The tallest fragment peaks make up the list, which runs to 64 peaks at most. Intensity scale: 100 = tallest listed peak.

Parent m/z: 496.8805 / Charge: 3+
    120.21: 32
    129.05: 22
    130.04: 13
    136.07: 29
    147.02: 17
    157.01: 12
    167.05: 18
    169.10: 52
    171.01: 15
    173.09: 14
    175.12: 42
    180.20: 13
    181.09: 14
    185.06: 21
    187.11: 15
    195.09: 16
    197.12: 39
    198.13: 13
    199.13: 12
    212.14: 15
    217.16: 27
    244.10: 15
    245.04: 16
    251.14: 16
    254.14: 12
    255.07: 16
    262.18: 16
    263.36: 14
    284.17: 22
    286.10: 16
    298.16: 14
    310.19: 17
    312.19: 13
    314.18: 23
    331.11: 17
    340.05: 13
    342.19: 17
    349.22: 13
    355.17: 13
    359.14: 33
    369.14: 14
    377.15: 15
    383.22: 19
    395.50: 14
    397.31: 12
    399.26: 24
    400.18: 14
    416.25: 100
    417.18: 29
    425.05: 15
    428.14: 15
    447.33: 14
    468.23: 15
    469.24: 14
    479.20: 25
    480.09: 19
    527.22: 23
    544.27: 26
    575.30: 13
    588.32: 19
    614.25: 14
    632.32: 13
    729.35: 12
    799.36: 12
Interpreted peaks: y4 (416.25), y1 (175.12), y3 (359.14), immonium F (120.21), y4+i (417.18), y5 (544.27), b4-98 (331.11), y2 or b3 (262.18), b5-98 (428.14), b3-18 or y2-18 (244.10), y11^2 or b12^2 (614.25), b7-98 (632.32), b6-98 (575.30)
Best candidate: GGFS(+79.97)PFGNTQGPSR
Assignment confidence: probable
Not ruled out: GGFSPFGNT(+79.97)QGPSR (outside chance)
These differ only in where the modification sits.
Elemental formula: C61H90N19O23P
Precursor mass error: +0.1 ppm
Explained intensity: 29%
Backbone bonds with an ion: 4 of 13
Protein match: Rab3 GTPase-activating protein non-catalytic subunit (Rab3gap2, Q8BMG7)
Organism: Mus musculus

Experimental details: This sample is of Mus musculus origin. Measured on Orbitrap Fusion Lumos. Fragments were measured at unit resolution, so match them within 0.5 m/z.